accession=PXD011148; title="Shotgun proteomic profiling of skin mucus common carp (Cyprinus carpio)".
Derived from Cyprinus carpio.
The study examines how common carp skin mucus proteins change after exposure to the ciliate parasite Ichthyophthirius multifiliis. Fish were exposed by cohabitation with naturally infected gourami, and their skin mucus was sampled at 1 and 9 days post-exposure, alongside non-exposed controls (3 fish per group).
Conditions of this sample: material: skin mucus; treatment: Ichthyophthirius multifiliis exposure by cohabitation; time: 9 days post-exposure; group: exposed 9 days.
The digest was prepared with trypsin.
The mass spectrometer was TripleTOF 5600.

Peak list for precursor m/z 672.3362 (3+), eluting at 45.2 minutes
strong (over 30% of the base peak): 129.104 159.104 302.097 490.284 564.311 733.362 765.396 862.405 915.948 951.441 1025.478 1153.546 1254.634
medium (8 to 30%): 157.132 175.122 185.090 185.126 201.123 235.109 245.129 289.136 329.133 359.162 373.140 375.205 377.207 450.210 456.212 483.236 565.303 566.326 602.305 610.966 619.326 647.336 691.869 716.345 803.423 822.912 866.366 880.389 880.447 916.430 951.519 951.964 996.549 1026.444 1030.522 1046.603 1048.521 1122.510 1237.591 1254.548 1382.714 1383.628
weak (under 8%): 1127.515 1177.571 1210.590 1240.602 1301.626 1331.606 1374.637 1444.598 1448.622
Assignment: LAADDFKTKYENELAMR
How sure: almost certain
Alternative assignments: none
Mods: none | Theoretical neutral mass: 2013.9830 Da | Error: +1.9 ppm | Backbone bonds with an ion: 13 of 16 | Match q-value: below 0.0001 | Neutral mass: 2013.987 Da | Order taken from the database: A3-D4, L14-M16
Marked peaks: y1 = 175.122, y4 = 490.284, y5 = 619.326, y6 = 733.362, y7 = 862.405, y8 = 1025.478, y9 = 1153.546, y10 = 1254.634, y11 = 1382.714, y11^2 = 691.869, y12^2 = 765.396, y13^2 = 822.912, y15^2 = 915.948, y15^3 = 610.966, y16^2 = 951.441, b2 = 185.126, y2-NH3 = 289.136, y5-NH3 = 602.305, y6-NH3 = 716.345, y10-NH3 = 1237.591, a2 = 157.132, int ENE = 373.140